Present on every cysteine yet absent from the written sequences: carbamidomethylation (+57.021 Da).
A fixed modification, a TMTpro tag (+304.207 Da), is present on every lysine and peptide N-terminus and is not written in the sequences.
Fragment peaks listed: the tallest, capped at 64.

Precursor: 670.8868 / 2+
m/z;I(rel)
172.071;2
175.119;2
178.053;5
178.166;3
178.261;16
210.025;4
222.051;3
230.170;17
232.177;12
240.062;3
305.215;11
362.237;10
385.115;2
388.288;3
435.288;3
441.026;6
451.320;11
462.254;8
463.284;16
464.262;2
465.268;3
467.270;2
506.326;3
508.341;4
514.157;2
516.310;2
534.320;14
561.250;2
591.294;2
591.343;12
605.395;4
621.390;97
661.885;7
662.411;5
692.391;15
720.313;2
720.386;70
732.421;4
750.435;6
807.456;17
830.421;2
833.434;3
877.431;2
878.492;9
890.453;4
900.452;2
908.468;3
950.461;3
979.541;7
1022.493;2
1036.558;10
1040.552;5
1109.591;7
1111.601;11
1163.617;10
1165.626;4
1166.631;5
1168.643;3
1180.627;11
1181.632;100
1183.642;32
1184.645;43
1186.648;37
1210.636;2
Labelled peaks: 175.12 (y(1) +R), 807.46 (y(6)), 878.49 (y(7) +A), 979.54 (y(8) +T), 362.24 (b(1) +G), 463.28 (b(2) +T), 534.32 (b(3) +A), 516.31 (b(3)-H2O), 435.29 (a(2)), 506.33 (a(3)), 661.89 (prec-H2O++), 305.22 (tag ion)
Best match: GTAWIAVYR
Estimated confidence: confident, 98%
Alternatives: n/a
Modifications: only the fixed ones
Chemical formula: C57[13C]7H98N14[15N]2O15
Intensity explained: 14%
Bonds covered: 4 of 8
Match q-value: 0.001
Protein match: RIKEN cDNA 7530416G11 gene (7530416G11Rik, J3QJX6)
Organism: Mus musculus
Measured neutral mass: 1339.759 Da

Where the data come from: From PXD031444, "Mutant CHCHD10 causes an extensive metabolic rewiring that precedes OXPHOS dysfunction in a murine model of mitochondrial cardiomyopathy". Origin (species): Mus musculus. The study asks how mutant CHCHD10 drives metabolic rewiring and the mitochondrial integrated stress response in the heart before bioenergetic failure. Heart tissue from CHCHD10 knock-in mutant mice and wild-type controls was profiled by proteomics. Conditions of this sample: material: heart. The proteins had been digested by trypsin. The mass spectrometer used was Orbitrap Fusion Lumos, with HCD as the fragmentation method.